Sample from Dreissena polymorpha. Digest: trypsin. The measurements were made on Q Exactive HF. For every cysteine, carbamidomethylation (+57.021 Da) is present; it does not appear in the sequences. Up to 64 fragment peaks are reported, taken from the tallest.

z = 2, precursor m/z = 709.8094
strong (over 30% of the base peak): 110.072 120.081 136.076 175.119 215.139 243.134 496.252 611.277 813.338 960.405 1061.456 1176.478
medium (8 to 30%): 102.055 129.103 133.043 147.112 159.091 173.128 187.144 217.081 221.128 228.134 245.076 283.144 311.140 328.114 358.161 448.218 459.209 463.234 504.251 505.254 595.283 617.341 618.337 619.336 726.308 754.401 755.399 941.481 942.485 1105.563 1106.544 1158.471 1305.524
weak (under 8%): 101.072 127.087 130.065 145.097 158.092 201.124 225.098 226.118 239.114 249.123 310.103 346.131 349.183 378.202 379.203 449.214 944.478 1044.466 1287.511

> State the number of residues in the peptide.
The peptide has 12 residues.

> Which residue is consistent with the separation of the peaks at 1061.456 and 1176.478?
Taking the difference yields 115.022, in agreement with aspartate (D), residue mass 115.027.

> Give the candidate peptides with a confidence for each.
IEDTFSDDFSSR
Probability: 99%

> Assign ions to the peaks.
102.055,Imm-E
120.081,Imm-F
158.092,y1-NH3
175.119,y1
215.139,a2
217.081,internal DT
221.128,internal TF-CO
243.134,b2
245.076,internal ED
249.123,internal TF
349.183,y3
358.161,b3
459.209,b4
496.252,y4
611.277,y5
726.308,y6
813.338,y7
960.405,y8
1061.456,y9
1158.471,y10-H2O
1176.478,y10
1287.511,y11-H2O
1305.524,y11

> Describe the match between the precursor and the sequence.
The theoretical value, m/z 709.8072, yields a relative error of +3.2 ppm.